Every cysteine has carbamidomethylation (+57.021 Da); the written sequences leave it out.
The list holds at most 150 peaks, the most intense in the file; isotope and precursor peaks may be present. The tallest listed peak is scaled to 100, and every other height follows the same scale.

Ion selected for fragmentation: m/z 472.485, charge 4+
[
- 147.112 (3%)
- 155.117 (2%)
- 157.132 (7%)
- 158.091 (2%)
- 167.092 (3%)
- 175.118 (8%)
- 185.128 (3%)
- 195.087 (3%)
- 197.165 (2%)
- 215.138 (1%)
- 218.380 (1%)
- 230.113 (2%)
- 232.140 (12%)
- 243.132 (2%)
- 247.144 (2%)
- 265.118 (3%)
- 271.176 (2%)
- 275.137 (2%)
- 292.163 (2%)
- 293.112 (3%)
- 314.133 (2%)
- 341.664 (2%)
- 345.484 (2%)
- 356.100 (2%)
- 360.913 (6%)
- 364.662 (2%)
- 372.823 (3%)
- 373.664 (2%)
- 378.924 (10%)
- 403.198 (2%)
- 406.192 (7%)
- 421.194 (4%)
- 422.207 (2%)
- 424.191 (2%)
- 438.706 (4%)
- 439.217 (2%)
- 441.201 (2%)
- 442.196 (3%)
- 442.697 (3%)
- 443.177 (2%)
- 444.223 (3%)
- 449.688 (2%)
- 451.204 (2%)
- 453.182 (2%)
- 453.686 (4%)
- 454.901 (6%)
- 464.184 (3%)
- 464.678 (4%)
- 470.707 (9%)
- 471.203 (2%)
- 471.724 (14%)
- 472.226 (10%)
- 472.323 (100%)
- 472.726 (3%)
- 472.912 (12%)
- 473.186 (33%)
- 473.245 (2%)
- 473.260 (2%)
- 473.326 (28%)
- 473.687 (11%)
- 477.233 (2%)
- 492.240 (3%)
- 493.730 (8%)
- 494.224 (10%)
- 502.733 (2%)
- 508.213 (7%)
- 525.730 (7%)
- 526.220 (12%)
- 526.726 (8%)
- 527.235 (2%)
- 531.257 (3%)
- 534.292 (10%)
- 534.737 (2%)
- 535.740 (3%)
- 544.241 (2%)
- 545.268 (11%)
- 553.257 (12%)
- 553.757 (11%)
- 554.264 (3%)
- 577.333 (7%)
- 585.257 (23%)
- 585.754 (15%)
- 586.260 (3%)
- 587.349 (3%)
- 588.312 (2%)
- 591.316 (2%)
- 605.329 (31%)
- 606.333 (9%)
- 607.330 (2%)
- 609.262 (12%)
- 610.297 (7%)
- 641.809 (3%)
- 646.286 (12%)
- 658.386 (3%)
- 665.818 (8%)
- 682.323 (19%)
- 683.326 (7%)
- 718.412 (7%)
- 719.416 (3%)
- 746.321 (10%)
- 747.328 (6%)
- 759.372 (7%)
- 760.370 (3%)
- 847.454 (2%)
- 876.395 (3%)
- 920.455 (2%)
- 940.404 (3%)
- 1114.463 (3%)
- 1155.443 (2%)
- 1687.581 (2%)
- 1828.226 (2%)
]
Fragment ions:
| m/z | ion |
|---|---|
| 175.12 | y1 +R |
| 232.14 | y2 +G |
| 508.21 | y4 +M[Oxidation]E |
| 609.26 | y5 +T |
| 746.32 | y6 +H |
| 373.66 | y6++ |
| 442.20 | y7++ +H |
| 940.40 | y8 +G |
| 470.71 | y8++ |
| 534.74 | y9++ +Q |
| 585.26 | y10++ +T |
| 641.81 | y11++ +I |
| 292.16 | b2 +KY |
| 534.29 | b4 +EL |
| 605.33 | b5 +A |
| 718.41 | b6 +I |
| 158.09 | y1-NH3 |
| 545.27 | y5-CH4SO |
| 682.32 | y6-CH4SO |
| 341.66 | y6-CH4SO++ |
| 364.66 | y6-H2O++ |
| 438.71 | y8-CH4SO++ |
| 502.73 | y9-CH4SO++ |
| 525.73 | y9-H2O++ |
| 526.22 | y9-NH3++ |
| 553.26 | y10-CH4SO++ |
| 275.14 | b2-NH3 |
| 403.20 | b3-H2O |
| 588.31 | b5-NH3 |
| 577.33 | a5 |
| 424.19 | int. TQGH |
| 477.23 | int. YELA |
| 442.70 | y7++ M+1 |
| 526.73 | y9-NH3++ M+1 |
| 553.76 | y10-CH4SO++ M+1 |
| 554.26 | y10-CH4SO++ M+2 |
| 585.75 | y10++ M+1 |
| 586.26 | y10++ M+2 |
| 606.33 | b5 M+1 |
| 607.33 | b5 M+2 |
| 683.33 | y6-CH4SO M+1 |
| 719.42 | b6 M+1 |
| 747.33 | y6 M+1 |
Interpretation: KYELAITQGHHTM[Oxidation]EGR
How sure: 0.99
Other possibilities: none
Modifications: oxidation on M13
Calculated mass: 1885.9105 Da
Intensity explained: 42%
Bond coverage: 12 of 15
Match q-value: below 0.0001
Protein: Molybdopterin oxidoreductase (B9G79_10835, A0A1Z3N9A3)
Neutral mass: 1885.911 Da

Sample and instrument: Conditions of this sample: organism: Bdellovibrio bacteriovorus; material: cells; extract: whole cell extract; method: Q Exactive, HCD, 120 min gradient. The peptides result from digestion with trypsin. The spectra were recorded with HCD fragmentation.